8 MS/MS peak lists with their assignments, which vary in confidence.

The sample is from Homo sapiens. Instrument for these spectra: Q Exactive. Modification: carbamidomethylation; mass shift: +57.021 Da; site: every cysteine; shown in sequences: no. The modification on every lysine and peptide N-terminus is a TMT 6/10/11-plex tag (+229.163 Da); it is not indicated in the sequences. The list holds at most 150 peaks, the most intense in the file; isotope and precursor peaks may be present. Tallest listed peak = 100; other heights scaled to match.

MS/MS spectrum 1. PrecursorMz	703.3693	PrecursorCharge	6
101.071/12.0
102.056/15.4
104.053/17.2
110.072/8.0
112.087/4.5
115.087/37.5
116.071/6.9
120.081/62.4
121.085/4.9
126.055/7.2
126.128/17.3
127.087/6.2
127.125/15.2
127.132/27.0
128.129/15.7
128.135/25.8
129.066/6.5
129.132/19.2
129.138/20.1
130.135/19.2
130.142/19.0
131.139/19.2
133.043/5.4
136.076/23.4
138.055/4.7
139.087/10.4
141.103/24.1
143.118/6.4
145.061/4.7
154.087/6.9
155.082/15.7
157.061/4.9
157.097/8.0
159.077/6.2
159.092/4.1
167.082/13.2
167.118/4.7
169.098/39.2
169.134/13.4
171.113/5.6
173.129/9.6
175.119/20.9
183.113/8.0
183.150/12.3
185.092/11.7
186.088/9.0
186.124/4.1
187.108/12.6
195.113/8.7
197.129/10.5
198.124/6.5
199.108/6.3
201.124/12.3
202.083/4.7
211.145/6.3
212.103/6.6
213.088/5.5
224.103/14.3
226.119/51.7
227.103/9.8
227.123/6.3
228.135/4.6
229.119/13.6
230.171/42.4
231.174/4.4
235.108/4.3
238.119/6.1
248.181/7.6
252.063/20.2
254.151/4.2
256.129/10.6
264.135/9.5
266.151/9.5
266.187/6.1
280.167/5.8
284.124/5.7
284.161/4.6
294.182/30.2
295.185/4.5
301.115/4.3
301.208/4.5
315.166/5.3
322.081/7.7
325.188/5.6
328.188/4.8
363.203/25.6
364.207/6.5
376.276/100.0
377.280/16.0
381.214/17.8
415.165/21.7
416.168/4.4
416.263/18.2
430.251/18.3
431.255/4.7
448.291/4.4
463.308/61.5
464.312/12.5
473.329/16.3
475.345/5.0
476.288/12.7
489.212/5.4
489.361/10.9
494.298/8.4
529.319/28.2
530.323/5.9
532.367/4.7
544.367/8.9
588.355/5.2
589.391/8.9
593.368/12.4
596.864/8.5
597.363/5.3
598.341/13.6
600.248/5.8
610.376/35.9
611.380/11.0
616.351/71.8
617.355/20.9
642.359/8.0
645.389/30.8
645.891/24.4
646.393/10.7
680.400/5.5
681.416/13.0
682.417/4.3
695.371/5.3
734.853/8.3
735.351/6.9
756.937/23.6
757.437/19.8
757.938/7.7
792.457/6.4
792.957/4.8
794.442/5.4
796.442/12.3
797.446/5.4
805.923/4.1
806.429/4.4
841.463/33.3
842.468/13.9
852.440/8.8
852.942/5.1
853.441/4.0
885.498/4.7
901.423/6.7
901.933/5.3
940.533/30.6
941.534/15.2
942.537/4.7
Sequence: no reliable match

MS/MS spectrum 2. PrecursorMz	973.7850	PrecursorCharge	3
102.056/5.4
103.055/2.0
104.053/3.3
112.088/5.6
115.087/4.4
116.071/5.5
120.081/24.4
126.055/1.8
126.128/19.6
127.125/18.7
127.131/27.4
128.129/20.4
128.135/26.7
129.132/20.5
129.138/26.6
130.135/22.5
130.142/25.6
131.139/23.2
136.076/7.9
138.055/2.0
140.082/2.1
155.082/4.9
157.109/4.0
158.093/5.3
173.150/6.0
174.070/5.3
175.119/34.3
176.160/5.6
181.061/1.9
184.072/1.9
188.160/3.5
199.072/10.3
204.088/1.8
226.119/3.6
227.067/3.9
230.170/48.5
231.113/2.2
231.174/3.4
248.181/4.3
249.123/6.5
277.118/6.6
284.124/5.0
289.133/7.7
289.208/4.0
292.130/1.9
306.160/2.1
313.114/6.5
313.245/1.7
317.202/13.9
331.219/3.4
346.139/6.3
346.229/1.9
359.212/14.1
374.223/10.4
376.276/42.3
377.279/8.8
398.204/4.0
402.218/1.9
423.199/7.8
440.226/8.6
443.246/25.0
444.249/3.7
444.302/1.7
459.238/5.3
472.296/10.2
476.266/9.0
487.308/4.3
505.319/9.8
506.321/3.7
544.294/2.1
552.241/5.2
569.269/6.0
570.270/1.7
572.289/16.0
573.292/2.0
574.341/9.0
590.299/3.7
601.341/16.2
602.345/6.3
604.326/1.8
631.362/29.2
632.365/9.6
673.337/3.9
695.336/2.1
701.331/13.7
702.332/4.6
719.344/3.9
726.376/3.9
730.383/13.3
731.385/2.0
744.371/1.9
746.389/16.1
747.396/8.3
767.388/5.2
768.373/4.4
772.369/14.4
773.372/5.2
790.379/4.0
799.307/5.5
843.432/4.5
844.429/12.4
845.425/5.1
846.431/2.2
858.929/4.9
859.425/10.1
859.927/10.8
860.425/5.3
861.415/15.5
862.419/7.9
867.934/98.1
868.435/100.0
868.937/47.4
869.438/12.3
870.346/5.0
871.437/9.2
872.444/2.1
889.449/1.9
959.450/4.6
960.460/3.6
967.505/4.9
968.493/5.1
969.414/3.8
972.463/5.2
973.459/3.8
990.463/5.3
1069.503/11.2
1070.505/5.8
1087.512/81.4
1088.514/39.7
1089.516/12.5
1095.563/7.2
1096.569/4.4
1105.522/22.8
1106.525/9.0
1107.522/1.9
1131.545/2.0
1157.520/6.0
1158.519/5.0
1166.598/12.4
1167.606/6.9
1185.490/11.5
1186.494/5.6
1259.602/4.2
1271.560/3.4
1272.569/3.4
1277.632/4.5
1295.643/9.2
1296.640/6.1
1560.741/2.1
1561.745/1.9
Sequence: SGS(+79.97)EEAVTDPGEREAGASLYQGLMR - firm, 98%
Fragment annotation:
y16++ 13C: 868.435
y16++: 867.934
b9-H3PO4: 1087.512
cleaved tag: 230.170
y16++ 13C2: 868.937
b9-H3PO4 13C: 1088.514
y1: 175.119
tag reporter: 127.131
tag reporter: 128.135
tag reporter: 129.138
tag reporter: 130.142
b3-H3PO4: 443.246
tag reporter: 131.139
tag reporter: 130.135
tag reporter: 129.132
tag reporter: 128.129
tag reporter: 126.128
tag reporter: 127.125
b4-H3PO4: 572.289
b6-H3PO4: 772.369
b1: 317.202
b5-H3PO4: 701.331
b9-H3PO4 13C2: 1089.516
y11: 1166.598
y16++ 13C3: 869.438
b9: 1185.490
y16-NH3++ 13C: 859.927
b2: 374.223
y16-NH3++: 859.425
b7-H3PO4: 871.437
y12: 1295.643
y4: 476.266
PGER internal: 440.226
imm(Y): 136.076
y2-NH3: 289.133
y10: 1095.563
y11 13C: 1167.606
y12 13C: 1296.640
PGERE internal: 569.269
b9 13C: 1186.494
imm(R-NH3): 112.088
b5: 799.307
imm(E): 102.056
y16-NH3++ 13C2: 860.425
y1-NH3: 158.093
y4-NH3: 459.238
y6: 767.388
b6-H3PO4 13C: 773.372
y8 13C: 968.493
PGE internal: 284.124
b6: 870.346
PG internal: 155.082
y8: 967.505
y16-H2O++: 858.929
b5-H3PO4 13C: 702.332
y12-H2O: 1277.632
y10 13C: 1096.569
y1-H2O: 157.109
a1: 289.208
y13++: 726.376
b7: 969.414
b3-H3PO4 13C: 444.249
cleaved tag 13C: 231.174
imm(M): 104.053
y2: 306.160
b7-H3PO4 13C: 872.444
b4-H3PO4 13C: 573.292
y3-NH3: 402.218
YQ internal: 292.130
a2: 346.229
y5: 604.326
PGERE internal 13C: 570.270

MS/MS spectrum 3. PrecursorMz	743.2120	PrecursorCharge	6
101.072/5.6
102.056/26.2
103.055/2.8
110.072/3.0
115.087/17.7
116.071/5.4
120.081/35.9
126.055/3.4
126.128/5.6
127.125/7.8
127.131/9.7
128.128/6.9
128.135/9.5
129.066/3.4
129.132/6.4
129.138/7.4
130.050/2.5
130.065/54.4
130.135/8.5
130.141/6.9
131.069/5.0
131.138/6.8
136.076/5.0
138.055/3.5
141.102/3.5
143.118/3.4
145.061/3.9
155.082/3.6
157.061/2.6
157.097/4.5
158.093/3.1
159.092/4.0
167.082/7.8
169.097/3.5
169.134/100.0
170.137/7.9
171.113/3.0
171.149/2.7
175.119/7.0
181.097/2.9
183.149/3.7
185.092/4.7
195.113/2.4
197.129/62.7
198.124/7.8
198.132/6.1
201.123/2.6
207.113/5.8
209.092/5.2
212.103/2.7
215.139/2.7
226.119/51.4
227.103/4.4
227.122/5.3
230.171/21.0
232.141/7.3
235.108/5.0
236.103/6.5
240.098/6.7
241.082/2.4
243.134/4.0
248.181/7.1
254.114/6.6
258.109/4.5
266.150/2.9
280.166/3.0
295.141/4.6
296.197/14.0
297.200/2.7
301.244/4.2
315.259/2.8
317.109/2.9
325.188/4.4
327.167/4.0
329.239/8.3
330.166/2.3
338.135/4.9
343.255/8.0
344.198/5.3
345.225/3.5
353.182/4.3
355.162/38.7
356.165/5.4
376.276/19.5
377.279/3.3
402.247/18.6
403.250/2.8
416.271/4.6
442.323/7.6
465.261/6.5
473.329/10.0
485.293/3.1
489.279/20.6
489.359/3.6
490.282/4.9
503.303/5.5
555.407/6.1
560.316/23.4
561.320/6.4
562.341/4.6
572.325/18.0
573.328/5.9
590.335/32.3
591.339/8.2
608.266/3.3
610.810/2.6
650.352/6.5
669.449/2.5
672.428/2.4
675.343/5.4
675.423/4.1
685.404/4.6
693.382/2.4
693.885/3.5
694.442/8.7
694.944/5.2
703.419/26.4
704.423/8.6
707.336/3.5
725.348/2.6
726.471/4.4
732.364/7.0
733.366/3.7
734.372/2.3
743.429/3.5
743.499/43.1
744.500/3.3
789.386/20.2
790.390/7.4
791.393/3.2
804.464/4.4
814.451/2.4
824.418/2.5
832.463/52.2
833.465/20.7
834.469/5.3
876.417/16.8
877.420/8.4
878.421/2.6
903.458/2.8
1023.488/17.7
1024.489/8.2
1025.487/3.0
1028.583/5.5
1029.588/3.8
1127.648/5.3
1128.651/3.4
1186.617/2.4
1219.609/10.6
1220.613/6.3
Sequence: no peptide assigned

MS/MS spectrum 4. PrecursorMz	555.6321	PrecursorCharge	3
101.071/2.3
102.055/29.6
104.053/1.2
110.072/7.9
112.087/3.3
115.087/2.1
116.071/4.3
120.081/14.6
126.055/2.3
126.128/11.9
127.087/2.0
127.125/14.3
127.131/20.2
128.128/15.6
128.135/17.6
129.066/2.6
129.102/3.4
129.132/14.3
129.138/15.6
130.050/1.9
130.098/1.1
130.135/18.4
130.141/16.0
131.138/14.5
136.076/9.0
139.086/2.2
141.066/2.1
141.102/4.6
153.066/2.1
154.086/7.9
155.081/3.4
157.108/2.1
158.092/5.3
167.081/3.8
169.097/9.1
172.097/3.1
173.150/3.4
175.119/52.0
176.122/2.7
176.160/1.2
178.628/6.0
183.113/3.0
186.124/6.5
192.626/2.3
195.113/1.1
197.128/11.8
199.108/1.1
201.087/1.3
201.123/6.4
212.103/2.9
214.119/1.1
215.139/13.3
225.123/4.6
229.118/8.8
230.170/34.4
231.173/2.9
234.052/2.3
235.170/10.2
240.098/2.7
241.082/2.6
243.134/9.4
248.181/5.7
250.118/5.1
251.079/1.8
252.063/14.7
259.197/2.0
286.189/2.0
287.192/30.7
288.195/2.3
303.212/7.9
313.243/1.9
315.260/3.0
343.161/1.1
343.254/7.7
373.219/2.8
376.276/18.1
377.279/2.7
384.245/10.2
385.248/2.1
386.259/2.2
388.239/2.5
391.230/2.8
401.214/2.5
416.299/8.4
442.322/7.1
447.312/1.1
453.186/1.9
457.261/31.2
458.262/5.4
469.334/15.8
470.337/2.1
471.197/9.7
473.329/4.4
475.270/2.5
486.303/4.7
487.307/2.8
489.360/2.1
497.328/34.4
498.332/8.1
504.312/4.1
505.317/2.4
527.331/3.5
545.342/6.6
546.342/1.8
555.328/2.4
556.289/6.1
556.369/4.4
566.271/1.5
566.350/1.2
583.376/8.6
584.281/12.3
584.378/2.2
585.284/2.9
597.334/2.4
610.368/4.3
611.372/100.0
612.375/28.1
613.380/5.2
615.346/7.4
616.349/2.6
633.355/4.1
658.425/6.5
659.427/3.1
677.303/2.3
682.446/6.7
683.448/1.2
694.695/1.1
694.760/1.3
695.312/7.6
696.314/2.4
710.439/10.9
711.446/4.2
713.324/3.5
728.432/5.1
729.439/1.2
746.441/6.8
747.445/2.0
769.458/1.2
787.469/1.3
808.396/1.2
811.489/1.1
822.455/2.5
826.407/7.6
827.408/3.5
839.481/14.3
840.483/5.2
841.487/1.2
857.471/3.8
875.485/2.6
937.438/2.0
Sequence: no reliable match

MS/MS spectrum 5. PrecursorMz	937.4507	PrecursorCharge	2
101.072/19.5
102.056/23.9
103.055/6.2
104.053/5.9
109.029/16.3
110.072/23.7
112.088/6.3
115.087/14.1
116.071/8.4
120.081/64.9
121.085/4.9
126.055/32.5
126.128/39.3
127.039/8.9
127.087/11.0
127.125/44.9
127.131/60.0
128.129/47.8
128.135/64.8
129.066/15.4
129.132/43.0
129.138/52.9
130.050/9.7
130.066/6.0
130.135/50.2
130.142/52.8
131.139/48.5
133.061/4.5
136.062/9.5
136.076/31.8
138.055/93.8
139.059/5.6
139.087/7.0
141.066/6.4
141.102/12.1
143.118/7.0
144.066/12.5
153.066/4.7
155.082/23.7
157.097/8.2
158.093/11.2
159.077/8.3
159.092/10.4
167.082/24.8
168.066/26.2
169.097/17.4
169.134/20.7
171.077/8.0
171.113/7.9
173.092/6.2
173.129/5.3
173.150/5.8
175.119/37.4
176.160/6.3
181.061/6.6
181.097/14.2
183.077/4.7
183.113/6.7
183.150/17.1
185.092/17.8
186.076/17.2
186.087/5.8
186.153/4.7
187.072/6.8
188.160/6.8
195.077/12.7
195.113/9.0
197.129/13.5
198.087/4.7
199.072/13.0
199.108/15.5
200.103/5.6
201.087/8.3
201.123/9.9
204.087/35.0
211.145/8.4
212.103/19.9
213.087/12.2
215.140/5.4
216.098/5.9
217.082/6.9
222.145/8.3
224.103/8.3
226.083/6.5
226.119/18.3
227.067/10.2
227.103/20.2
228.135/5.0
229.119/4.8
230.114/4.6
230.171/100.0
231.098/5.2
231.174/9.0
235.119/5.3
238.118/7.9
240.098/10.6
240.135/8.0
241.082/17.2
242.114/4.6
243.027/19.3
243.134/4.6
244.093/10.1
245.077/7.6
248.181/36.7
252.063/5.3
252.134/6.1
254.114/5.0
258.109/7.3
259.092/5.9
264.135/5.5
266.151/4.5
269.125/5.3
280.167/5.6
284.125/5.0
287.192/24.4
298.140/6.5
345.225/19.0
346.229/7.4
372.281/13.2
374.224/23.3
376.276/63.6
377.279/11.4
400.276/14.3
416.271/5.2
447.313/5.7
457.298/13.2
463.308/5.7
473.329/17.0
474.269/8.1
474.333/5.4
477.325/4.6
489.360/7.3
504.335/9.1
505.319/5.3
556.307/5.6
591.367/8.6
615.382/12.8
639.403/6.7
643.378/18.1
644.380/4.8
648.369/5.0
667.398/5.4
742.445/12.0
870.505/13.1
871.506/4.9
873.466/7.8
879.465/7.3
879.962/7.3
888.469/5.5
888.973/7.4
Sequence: GLGWVQFS(+79.97)SEEGLR - fair, 65%; else GLGWVQFSS(+79.97)EEGLR - speculative, 35%
The site of the modification is ambiguous.
Fragment annotation (top candidate):
cleaved tag: 230.171
imm(F): 120.081
tag reporter: 128.135
tag reporter: 127.131
tag reporter: 129.138
tag reporter: 130.142
tag reporter: 130.135
tag reporter: 131.139
tag reporter: 128.129
tag reporter: 127.125
tag reporter: 129.132
tag reporter: 126.128
y1: 175.119
b1: 287.192
imm(E): 102.056
imm(Q): 101.072
y3: 345.225
b4: 643.378
b2: 400.276
b3: 457.298
a2: 372.281
b6: 870.505
a4: 615.382
b5: 742.445
y1-NH3: 158.093
imm(W): 159.092
cleaved tag 13C: 231.174
y4: 474.269
prec-H3PO4++ 13C: 888.973
y3 13C: 346.229
imm(R-NH3): 112.088
prec-H3PO4++: 888.469
b6 13C: 871.506
imm(F) 13C: 121.085
b4 13C: 644.380

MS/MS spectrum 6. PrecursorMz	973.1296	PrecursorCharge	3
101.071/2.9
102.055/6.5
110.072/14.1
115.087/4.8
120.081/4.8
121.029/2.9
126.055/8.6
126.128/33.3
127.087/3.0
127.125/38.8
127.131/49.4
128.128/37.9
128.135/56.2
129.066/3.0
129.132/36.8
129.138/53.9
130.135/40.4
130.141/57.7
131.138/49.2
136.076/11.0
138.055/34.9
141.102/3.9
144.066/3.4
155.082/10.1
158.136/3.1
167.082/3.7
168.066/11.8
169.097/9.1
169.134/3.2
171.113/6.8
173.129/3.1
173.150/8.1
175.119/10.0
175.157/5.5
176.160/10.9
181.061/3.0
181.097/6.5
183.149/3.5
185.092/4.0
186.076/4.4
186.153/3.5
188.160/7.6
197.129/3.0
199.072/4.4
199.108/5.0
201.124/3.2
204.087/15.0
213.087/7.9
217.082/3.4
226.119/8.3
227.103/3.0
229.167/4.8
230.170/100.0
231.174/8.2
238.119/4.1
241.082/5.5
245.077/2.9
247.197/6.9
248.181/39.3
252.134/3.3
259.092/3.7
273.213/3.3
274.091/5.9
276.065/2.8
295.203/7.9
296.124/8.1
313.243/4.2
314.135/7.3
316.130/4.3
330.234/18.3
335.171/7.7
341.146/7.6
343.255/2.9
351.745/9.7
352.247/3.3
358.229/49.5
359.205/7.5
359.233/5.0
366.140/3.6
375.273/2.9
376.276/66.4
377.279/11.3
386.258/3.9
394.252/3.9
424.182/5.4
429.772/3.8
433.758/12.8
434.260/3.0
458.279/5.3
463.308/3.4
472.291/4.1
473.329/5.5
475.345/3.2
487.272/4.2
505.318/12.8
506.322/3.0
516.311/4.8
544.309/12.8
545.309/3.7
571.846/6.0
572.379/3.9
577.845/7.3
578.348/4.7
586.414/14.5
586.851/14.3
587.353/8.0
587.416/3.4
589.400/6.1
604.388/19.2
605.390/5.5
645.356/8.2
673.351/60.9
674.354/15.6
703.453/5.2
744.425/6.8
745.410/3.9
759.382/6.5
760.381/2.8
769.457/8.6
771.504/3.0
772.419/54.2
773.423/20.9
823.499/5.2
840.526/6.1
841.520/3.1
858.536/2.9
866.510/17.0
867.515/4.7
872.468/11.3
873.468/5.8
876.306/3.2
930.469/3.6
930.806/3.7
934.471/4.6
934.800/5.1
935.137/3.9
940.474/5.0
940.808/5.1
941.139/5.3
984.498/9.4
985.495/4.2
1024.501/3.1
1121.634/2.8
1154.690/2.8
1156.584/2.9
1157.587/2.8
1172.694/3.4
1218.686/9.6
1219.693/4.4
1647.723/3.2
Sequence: QWEVPDTASECDSLNSS(+79.97)IGRK - fair, 80%; else QWEVPDTASECDSLNS(+79.97)SIGRK - speculative, 15%
The site of the modification is ambiguous.
Fragment annotation (top candidate):
cleaved tag: 230.170
y1: 376.276
b3: 673.351
tag reporter: 130.141
tag reporter: 128.135
b4: 772.419
tag reporter: 129.138
b1: 358.229
tag reporter: 127.131
tag reporter: 131.138
tag reporter: 130.135
tag reporter: 127.125
tag reporter: 128.128
tag reporter: 129.132
tag reporter: 126.128
b4 13C: 773.423
a1: 330.234
b3 13C: 674.354
y9-H3PO4++: 586.851
b2: 544.309
y1 13C: 377.279
y4++: 351.745
b6: 984.498
a3: 645.356
cleaved tag 13C: 231.174
PDT-H2O internal: 296.124
y9-H3PO4++ 13C: 587.353
y3++: 295.203
PDT internal: 314.135
a4: 744.425
imm(E): 102.055
y3: 589.400
prec-H3PO4+++ 13C2: 941.139
prec-H3PO4+++ 13C: 940.808
b1 13C: 359.233
prec-H3PO4+++: 940.474
a2: 516.311
b6 13C: 985.495
y5-H3PO4++: 386.258
y6-H3PO4++: 429.772
b2 13C: 545.309
y9-H3PO4: 1172.694
y4++ 13C: 352.247
b12: 1647.723
y17-H3PO4++: 1024.501
y5-H3PO4: 771.504
imm(Q): 101.071
b8: 1156.584
y6-H3PO4: 858.536
b8 13C: 1157.587

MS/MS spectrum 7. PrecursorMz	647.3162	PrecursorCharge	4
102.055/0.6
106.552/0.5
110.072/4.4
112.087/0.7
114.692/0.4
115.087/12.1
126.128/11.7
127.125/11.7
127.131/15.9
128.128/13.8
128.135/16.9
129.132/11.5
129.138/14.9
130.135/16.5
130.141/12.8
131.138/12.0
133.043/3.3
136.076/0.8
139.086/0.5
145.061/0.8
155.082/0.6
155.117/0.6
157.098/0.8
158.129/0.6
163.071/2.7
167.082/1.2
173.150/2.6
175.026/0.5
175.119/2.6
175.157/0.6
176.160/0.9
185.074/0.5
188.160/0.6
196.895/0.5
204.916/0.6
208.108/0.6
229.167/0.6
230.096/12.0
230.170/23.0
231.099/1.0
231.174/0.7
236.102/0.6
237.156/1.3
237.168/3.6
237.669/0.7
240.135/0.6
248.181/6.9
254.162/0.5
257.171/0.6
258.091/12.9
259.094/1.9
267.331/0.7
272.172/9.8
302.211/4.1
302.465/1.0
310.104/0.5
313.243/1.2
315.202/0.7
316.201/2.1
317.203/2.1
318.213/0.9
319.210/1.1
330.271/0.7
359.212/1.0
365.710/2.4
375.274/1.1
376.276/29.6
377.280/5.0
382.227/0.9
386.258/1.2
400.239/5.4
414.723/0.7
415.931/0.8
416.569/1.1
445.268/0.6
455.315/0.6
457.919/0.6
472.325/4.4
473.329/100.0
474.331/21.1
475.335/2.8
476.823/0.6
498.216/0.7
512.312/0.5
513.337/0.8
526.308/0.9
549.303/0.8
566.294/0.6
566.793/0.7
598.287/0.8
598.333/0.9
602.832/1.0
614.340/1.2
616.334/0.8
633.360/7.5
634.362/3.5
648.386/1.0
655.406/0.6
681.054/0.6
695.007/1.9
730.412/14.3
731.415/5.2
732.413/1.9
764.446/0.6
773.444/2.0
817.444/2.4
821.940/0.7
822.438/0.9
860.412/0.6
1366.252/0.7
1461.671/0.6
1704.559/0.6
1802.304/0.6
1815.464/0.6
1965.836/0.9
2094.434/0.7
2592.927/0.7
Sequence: no reliable match

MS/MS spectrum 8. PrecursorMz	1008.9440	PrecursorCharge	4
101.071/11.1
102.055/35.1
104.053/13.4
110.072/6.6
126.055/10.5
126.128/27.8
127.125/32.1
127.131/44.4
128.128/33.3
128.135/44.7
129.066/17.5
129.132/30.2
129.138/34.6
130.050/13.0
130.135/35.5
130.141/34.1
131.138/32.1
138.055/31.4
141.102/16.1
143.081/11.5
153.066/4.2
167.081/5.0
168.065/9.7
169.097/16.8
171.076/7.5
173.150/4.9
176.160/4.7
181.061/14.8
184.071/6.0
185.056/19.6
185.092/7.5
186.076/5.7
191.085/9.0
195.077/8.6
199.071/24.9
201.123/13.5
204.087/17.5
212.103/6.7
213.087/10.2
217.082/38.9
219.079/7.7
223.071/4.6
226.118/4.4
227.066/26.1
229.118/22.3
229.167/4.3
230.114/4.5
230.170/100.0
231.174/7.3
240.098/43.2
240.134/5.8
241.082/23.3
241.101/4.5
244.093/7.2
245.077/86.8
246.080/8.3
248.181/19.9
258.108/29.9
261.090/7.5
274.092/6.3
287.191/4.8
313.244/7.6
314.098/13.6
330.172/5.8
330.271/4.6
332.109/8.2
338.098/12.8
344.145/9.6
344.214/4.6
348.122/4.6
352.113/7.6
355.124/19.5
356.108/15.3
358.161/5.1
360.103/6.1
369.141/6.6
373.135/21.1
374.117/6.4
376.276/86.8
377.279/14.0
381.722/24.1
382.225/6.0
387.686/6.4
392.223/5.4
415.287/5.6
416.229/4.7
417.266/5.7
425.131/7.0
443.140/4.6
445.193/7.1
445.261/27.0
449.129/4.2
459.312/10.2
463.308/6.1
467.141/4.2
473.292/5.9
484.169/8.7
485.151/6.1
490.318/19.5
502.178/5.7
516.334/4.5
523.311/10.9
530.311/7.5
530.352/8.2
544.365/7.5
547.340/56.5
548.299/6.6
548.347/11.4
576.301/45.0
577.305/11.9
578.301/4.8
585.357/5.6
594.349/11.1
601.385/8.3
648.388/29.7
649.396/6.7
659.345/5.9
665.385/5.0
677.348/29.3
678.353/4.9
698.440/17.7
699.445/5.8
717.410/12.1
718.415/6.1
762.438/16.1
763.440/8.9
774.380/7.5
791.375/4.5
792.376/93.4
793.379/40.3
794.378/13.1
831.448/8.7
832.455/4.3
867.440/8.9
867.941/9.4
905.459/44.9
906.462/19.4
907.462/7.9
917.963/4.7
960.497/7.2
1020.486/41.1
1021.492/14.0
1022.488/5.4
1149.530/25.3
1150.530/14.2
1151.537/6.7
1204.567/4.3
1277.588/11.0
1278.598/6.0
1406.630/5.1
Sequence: none found